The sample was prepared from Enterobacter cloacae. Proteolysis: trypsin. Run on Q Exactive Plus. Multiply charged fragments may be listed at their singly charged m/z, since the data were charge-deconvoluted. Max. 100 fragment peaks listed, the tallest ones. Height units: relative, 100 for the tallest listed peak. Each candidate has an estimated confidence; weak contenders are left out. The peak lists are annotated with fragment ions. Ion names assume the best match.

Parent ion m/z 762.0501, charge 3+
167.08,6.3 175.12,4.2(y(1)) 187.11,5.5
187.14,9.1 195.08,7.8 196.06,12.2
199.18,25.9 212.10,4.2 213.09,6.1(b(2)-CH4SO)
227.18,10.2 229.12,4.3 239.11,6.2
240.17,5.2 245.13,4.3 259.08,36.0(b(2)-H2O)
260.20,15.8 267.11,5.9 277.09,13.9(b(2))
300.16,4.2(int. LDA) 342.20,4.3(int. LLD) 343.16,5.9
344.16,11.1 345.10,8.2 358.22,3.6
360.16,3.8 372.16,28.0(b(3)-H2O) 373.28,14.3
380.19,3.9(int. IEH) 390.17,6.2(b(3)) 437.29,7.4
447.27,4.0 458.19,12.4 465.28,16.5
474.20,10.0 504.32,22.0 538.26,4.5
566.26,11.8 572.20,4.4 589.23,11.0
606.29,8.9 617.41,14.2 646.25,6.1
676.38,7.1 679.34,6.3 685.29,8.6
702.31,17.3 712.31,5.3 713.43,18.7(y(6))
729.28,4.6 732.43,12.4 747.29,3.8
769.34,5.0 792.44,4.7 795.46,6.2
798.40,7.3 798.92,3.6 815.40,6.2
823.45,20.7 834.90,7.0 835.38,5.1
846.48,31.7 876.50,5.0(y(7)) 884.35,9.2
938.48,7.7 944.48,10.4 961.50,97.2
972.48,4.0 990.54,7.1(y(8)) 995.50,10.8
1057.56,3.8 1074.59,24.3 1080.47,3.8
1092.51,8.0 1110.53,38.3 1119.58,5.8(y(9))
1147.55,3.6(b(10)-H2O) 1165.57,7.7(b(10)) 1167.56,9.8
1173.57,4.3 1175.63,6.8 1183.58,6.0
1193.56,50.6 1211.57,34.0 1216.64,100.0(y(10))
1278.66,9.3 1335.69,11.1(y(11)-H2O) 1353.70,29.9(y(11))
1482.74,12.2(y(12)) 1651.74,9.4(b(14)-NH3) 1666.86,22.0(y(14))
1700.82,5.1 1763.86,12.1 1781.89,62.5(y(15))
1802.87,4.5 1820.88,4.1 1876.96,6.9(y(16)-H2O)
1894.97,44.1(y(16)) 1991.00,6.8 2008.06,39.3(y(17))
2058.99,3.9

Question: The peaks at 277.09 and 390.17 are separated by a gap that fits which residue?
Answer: Observed difference: 113.08. Matching residue: leucine or isoleucine (L/I). Residue mass: 113.08.

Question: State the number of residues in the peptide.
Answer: Length: 19 residues.

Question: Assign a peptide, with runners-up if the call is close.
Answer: {"EM(ox)LLDAIEHPENYPNLTIR": "near certain"}

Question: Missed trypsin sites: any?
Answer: Missed sites: 0.

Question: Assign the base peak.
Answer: m/z 1216.64 corresponds to y(10), i.e. the last 10 residues (PENYPNLTIR), charge 1+.

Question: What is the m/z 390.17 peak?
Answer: The peak at m/z 390.17 is assigned to b(3), which represents the first 3 residues (EML), charge 1+.

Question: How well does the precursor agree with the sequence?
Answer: Error +3.5 ppm vs. calculated m/z 762.0475.